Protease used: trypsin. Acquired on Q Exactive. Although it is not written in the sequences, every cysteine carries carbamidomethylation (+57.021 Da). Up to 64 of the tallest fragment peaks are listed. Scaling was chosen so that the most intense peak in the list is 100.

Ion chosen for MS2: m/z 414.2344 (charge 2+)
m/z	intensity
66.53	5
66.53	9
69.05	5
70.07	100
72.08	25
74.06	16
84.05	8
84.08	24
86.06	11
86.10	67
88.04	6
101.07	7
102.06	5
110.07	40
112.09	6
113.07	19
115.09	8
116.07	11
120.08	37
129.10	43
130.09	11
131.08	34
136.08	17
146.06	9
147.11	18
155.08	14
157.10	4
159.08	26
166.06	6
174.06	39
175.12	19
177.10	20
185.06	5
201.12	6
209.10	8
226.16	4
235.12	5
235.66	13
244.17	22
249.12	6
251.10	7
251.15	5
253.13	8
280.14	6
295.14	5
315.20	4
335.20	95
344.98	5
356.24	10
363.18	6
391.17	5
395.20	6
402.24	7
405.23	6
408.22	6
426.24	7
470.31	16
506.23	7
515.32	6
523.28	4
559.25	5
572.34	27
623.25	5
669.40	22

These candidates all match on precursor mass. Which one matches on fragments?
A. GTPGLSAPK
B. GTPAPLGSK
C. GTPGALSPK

Best fit: A

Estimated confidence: 0.99
Annotation:
  70.07 Imm-P
  335.20 y7++
  86.10 Imm-L/I
  129.10 y1-H2O+
  131.08 a2+
  572.34 y6+
  159.08 b2+
  84.08 Imm-K-NH3
  669.40 y7+
  244.17 y2+
  147.11 y1+
  74.06 Imm-T
  155.08 int PG
  130.09 y1-NH3+
  426.24 b5+
  402.24 y4+
  405.23 p-H2O++
  515.32 y5+
  408.22 b5-H2O+
  201.12 int LS
  295.14 b4-H2O+
  315.20 y3+
  226.16 y2-H2O+